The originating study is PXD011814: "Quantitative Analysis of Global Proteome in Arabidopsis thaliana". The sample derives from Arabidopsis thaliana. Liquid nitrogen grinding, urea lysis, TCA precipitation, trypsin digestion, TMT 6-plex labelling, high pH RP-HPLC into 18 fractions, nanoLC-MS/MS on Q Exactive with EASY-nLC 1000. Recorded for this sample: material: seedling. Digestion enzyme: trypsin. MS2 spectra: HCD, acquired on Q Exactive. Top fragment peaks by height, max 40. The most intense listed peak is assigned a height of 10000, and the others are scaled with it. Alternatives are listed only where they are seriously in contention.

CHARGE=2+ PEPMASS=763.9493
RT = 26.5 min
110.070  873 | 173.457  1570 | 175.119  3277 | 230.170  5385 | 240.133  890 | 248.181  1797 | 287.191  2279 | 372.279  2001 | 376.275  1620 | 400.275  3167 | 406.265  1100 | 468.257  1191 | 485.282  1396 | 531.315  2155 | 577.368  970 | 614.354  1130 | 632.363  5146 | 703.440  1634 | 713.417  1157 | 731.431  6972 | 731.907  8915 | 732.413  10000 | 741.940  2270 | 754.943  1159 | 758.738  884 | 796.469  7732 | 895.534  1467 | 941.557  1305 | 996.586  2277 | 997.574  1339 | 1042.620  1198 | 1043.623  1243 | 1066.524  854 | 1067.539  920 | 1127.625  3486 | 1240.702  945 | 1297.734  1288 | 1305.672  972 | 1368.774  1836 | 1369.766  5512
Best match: [TMT6plex]-GIMTVPLTPAAAR (99%)
Mods: a TMT 6/10/11-plex tag on the N-terminus | Calculated monoisotopic mass: 1525.8853 Da | Mass error: -0.8 ppm | Share of listed intensity explained: 57% | Bond coverage: 7 of 12 | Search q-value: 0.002 | Protein match: Sorbitol dehydrogenase (SDH, Q9FJ95) | Position in protein: 289-301 | Neutral mass: 1525.884 Da | Cleavage: one end was not made by the enzyme | Order not fixed by the main ion series: P6-T8, P9-A12
Fragment matches:
175.119 y1
230.170 cleaved tag
240.133 internal-PAA
287.191 b1
372.279 a2
400.275 b2
468.257 y5-NH3
485.282 y5
531.315 b3
614.354 b4-H2O
632.363 b4
703.440 a5
713.417 b5-H2O
731.431 b5
754.943 precursor-H2O^2+
796.469 y8
895.534 y9
996.586 y10
1042.620 b8
1043.623 b8 13C
1127.625 y11
1240.702 y12